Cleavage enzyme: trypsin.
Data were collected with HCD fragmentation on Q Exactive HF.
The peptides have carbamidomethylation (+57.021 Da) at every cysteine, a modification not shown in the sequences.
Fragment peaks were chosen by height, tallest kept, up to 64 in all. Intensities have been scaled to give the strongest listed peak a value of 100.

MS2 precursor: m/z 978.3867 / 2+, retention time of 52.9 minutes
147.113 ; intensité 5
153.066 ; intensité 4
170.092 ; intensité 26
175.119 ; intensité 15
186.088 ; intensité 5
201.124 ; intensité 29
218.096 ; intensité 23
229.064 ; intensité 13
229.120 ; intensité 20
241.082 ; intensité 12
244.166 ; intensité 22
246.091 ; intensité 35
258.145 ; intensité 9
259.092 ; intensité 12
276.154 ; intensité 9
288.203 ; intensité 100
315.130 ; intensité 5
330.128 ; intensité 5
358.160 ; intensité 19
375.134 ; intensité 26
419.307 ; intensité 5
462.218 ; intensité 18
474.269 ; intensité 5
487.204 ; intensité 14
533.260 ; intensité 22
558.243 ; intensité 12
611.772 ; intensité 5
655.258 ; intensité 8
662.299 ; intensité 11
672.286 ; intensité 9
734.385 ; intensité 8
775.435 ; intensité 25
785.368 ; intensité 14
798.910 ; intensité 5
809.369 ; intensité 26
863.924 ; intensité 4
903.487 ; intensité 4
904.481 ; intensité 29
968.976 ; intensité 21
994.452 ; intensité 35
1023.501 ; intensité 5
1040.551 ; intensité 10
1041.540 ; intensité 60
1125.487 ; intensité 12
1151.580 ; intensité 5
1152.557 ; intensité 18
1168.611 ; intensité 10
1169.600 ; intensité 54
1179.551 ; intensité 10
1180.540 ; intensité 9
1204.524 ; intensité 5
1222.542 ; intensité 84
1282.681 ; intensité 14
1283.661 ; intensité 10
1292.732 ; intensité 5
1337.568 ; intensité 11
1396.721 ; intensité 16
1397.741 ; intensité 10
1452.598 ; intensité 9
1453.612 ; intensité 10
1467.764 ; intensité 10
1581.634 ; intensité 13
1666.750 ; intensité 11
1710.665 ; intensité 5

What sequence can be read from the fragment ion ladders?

Charge 2+ and m/z 978.3867 put the neutral mass of the precursor at 1954.759 Da.

y series, read from the C-terminus, beginning at water plus a proton (19.018):
y1 147.113: +128.095 = K
y2 276.154: +129.041 = E
y ion 462.218: +186.064 = a gap that may be W, or A + D, or E + G (this step gives no order)
y ion 533.260: +71.042 = A
y ion 662.299: +129.039 = E
y ion 809.369: +147.070 = F
y ion 994.452: +185.083 = a gap that may be A + N, or G + Q (this step gives no order)
y ion 1125.487: +131.035 = M
y ion 1222.542: +97.055 = P
y ion 1337.568: +115.026 = D
y ion 1452.598: +115.030 = D
y ion 1581.634: +129.036 = E
y ion 1710.665: +129.031 = E
The gap from the last y ion to the whole peptide (MH+) is 245.10, which corresponds to a gap that may be M + N (this step gives no order)

b series, read from the N-terminus, beginning at a proton (1.007):
b2 246.091: +245.084 = a gap that may be M + N (this step gives no order)
b3 375.134: +129.043 = E

From these steps alone: (245.084 Da)EEDDPM(185.083 Da)FEA(186.064 Da)EK.

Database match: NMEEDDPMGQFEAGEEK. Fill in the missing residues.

Gap 245.084 -> NM (245.083)
Gap 185.083 -> GQ (185.080)
Gap 186.064 -> GE (186.064)
The whole peptide comes to 1954.756 Da, against 1954.759 measured.

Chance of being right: 0.99
Fragment ions:
147.113,y1
218.096,a2
229.064,b2-17
246.091,b2
258.145,y2-18
276.154,y2
375.134,b3
462.218,y4
533.260,y5
611.772,y11^2
662.299,y6
809.369,y7
994.452,y9
1125.487,y10
1204.524,y11-18
1222.542,y11
1337.568,y12
1452.598,y13
1453.612,y13 isotope
1581.634,y14
1710.665,y15
Probably mixed in: DLEEANIQHESTLANLR, 2+, precursor 976.98. Ions: y1 175.119, b2 229.120, y2 288.203, b3 358.160, b4 487.204, b5 558.243, b6 672.286, b7 785.368, y8 903.487, y9 1040.551, y10 1168.611